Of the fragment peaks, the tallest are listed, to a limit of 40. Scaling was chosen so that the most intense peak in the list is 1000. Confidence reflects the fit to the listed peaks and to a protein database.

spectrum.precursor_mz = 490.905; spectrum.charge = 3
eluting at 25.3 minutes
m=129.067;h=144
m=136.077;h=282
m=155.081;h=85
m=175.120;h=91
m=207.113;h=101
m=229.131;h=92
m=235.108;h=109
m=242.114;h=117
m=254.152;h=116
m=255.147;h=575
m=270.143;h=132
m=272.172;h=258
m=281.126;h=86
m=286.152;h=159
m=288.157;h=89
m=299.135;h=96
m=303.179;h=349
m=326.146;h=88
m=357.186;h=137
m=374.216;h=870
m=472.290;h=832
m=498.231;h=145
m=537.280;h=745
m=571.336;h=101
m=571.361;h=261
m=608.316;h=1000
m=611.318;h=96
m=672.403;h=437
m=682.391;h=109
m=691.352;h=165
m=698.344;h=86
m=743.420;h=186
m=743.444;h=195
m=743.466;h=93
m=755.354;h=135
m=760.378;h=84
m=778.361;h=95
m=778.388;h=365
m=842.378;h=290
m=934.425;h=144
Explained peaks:
129.067  b2
136.077  immonium Y
175.120  y1
207.113  AY-CO internal
229.131  y2-NH3
235.108  AY internal
286.152  y3-NH3
303.179  y3
326.146  b5-H2O
357.186  y4-NH3
374.216  y4
498.231  b7-H2O
537.280  y5
608.316  y6
611.318  b8-H2O
691.352  y7-CH4SO
698.344  b9-H2O
755.354  y7
778.388  y8-CH4SO
842.378  y8
934.425  b11
Peptide matches:
1) AGAGSATLSM(ox)AYAGAR [0.99]
Mods: oxidation on M10; Elemental formula: C60H99N19O22S; Calculated monoisotopic mass: 1469.6933 Da; Explained intensity: 59%; From protein: Malate dehydrogenase, mitochondrial (Mdh2, P08249); Taxon: Mus musculus

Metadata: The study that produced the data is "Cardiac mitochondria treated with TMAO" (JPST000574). organism=Mus musculus. The study asks whether trimethylamine N-oxide (TMAO), elevated when brown adipose tissue fails in heart failure, impairs cardiac mitochondria. Cardiac mitochondrial fractions from wild-type mice infused with TMAO or PBS were separated by SDS-PAGE; each lane was cut into 7 gel sections and each section digested and injected in duplicate. Sample details: run type: fraction series; material: cardiac mitochondria; extract: SDS-PAGE in-gel tryptic digest. Digested with trypsin. What were the spectra measured on? TripleTOF 5600.